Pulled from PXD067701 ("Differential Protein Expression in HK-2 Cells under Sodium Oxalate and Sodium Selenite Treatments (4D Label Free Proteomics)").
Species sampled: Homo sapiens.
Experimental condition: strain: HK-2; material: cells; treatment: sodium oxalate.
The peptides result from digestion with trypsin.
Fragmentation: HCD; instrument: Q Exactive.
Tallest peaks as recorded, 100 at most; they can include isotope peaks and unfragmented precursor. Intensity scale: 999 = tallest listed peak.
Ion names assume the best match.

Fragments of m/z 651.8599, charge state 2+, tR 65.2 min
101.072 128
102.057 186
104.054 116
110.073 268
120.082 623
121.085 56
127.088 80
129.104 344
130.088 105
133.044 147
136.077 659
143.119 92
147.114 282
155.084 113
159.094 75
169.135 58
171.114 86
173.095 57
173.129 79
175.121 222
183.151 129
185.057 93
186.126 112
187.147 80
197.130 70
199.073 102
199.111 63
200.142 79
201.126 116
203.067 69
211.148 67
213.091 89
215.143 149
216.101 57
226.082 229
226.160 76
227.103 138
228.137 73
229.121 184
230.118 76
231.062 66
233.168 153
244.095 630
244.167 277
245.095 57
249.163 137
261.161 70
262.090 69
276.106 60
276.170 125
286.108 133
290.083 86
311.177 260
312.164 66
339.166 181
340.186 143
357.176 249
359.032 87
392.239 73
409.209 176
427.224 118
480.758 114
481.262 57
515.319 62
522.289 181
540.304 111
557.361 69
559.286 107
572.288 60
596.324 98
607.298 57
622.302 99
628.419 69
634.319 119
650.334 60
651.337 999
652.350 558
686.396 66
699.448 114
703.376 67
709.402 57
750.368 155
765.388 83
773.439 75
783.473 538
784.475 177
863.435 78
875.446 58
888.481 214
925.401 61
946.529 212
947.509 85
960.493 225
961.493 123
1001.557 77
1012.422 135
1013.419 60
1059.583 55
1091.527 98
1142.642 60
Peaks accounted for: y1 +K = 147.114; y2 +P = 244.167; y5 +LSI = 557.361; y7 +PE = 783.473; y7²⁺ = 392.239; y8 +Y = 946.529; b2 +EN = 244.095; b3 +I = 357.176; y1-H2O = 129.104; y1-NH3 = 130.088; b2-H2O = 226.082; b3-H2O = 339.166; a1 = 102.057; a2 = 216.101; internal PELS = 427.224; internal PELSI = 540.304; Imm-Y = 136.077; y7+i = 784.475
Assignment: ENIYPELSIPK, 0.99
Molecular formula: C60H95N13O19
Calculated monoisotopic mass: 1301.6867 Da
Bonds covered: 6 of 10
From protein: Polypeptide N-acetylgalactosaminyltransferase 14 (GALNT14, Q96FL9)
Position in protein: 405-415
Specificity: one end was not made by the enzyme